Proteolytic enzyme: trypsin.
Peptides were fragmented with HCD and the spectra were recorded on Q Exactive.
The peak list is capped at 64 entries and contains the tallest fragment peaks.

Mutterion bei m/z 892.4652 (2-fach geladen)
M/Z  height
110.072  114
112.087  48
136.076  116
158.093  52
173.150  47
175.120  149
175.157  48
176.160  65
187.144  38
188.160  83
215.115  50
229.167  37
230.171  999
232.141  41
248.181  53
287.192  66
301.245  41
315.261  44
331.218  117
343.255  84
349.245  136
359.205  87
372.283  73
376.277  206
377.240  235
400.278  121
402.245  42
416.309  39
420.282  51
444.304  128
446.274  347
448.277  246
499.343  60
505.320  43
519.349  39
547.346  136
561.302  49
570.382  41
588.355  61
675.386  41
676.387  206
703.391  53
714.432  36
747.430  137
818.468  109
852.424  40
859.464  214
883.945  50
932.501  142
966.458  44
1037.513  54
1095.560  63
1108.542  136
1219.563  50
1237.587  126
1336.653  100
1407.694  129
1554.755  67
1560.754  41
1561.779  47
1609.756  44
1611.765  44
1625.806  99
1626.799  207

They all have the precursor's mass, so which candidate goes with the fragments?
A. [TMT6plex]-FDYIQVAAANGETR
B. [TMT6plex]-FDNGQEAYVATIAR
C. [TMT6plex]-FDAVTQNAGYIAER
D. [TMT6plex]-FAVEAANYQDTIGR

The answer is D, [TMT6plex]-FAVEAANYQDTIGR. Tally of matched b and y ions: 3 for A, 4 for B, 3 for C and 18 for D.

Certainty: 99%
Peak identities:
m/z 175.120: y1
m/z 232.141: y2
m/z 446.274: y4
m/z 561.302: y5
m/z 852.424: y7
m/z 966.458: y8
m/z 1037.513: y9
m/z 1108.542: y10
m/z 1237.587: y11
m/z 1336.653: y12
m/z 1407.694: y13
m/z 377.240: b1
m/z 448.277: b2
m/z 547.346: b3
m/z 676.387: b4
m/z 747.430: b5
m/z 818.468: b6
m/z 932.501: b7
m/z 158.093: y1-NH3
m/z 215.115: y2-NH3
m/z 349.245: a1
m/z 420.282: a2
m/z 519.349: a3
m/z 883.945: precursor-NH3²⁺
m/z 112.087: immonium R-NH3
m/z 136.076: immonium Y
m/z 230.171: intact tag